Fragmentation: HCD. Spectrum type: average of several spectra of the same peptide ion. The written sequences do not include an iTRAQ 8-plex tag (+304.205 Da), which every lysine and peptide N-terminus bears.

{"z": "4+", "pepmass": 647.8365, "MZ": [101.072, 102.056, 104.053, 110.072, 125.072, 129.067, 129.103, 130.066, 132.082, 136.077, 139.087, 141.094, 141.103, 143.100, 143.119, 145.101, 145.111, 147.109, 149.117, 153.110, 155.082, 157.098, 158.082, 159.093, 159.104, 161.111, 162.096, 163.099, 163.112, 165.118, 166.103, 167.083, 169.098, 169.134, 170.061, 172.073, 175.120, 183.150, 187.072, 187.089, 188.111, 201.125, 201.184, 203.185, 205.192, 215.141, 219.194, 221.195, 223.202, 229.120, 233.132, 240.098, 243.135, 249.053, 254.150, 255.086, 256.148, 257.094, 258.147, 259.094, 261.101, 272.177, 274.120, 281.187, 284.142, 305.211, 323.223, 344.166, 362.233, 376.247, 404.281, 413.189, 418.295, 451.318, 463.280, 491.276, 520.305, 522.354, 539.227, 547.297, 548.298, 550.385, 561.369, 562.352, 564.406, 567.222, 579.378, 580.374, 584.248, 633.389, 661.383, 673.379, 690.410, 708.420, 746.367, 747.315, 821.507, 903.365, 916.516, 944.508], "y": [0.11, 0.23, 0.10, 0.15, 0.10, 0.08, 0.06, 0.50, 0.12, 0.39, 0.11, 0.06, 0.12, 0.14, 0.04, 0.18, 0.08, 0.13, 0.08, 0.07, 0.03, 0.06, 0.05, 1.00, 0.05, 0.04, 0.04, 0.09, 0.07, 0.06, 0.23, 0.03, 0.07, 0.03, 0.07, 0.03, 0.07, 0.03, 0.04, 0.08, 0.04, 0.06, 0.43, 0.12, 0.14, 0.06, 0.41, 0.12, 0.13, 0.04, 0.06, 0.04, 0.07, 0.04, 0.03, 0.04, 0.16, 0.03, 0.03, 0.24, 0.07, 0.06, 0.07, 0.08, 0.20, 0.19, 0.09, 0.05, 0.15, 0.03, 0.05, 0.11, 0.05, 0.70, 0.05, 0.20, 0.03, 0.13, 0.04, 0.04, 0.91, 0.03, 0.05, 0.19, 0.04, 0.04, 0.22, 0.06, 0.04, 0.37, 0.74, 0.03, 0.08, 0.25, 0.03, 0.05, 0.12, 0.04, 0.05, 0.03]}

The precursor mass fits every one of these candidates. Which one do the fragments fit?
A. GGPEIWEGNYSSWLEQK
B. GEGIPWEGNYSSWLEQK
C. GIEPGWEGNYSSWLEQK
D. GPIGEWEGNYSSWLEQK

The answer is B.

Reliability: 99%
Matched peaks:
m/z 101.072: immonium Q
m/z 102.056: immonium E
m/z 136.077: immonium Y
m/z 159.093: immonium W
m/z 305.211: whole tag
m/z 362.233: b1
m/z 413.189: int. PWE
m/z 451.318: y1
m/z 463.280: a2
m/z 491.276: b2
m/z 520.305: a3
m/z 548.298: b3
m/z 561.369: y2-H2O
m/z 562.352: y2-NH3
m/z 579.378: y2
m/z 580.374: y2+i
m/z 584.248: int. PWEGN
m/z 633.389: a4
m/z 661.383: b4
m/z 690.410: y3-H2O
m/z 708.420: y3
m/z 747.315: int. PWEGNY
m/z 821.507: y4
m/z 916.516: a6
m/z 944.508: b6